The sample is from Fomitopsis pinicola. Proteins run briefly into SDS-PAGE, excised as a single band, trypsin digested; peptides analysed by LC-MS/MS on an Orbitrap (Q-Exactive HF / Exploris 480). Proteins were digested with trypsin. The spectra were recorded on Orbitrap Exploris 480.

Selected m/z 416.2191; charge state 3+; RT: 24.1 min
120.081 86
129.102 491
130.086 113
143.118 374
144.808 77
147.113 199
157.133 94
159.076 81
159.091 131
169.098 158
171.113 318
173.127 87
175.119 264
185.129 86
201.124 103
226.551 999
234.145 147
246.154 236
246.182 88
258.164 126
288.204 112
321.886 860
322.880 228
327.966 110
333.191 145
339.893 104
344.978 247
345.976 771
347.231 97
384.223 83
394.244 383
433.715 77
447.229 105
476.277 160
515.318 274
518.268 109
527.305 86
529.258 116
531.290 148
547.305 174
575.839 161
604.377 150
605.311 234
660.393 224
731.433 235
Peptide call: AKAEELSANWK, 90%
Modifications: none | Chemical formula: C55H87N15O18 | Precursor mass error: +0.1 ppm | Intensity explained: 17% | Stretches of unproven order: A1-E5
Matched peaks: 129.102 [y1-H2O], 130.086 [y1-NH3], 147.113 [y1], 159.091 [Imm-W], 333.191 [y2], 447.229 [y3], 518.268 [y4], 529.258 [b5], 605.311 [y5]